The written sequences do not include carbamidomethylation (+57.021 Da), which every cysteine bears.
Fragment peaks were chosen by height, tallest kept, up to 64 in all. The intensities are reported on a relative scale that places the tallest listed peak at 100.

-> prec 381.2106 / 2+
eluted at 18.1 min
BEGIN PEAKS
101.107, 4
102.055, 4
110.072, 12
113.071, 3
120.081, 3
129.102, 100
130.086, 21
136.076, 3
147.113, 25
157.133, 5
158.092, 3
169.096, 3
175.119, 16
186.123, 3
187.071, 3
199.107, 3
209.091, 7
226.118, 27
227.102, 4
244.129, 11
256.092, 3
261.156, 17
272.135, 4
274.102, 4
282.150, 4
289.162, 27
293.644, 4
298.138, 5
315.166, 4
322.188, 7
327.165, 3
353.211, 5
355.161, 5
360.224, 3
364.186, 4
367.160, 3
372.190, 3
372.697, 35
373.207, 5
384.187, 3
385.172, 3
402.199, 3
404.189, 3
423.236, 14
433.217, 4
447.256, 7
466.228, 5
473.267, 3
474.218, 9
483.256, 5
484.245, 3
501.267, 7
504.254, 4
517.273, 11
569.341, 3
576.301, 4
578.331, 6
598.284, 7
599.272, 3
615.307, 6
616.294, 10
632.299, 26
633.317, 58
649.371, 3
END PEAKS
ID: KGESVNK (prob. 99%)
Modifications: none; Chemical formula: C31H56N10O12; Monoisotopic mass: 760.4079 Da; Precursor error: -1.7 ppm; Intensity explained: 58%; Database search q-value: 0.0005; Observed mass: 760.407 Da
Peak labels:
y1-H2O	129.102
y6	633.317
precursor-NH3^2	372.697
y1	147.113
y1-NH3	130.086
y2	261.156
y2-NH3	244.129
y6-NH3	616.294
b5	501.267
b6-NH3	598.284
y4	447.256
b6	615.307
b3-NH3	298.138
b5-H2O	483.256
y5	576.301
E immonium	102.055
int(GES)	274.102
b3	315.166
a1	101.107
b2-NH3	169.096
b4-NH3	385.172
b4	402.199
b4-H2O	384.187
int(GES-H2O)	256.092
b2	186.123
b5-NH3	484.245
y3	360.224

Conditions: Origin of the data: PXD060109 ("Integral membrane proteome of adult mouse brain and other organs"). The sample under study is from Mus musculus. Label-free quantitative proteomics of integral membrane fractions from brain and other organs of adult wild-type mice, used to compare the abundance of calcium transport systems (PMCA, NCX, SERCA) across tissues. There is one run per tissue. Recorded for this sample: genotype: wild type; material: intestine; extract: integral membrane fraction (carbonate-extracted); time: adult. The protease here was trypsin.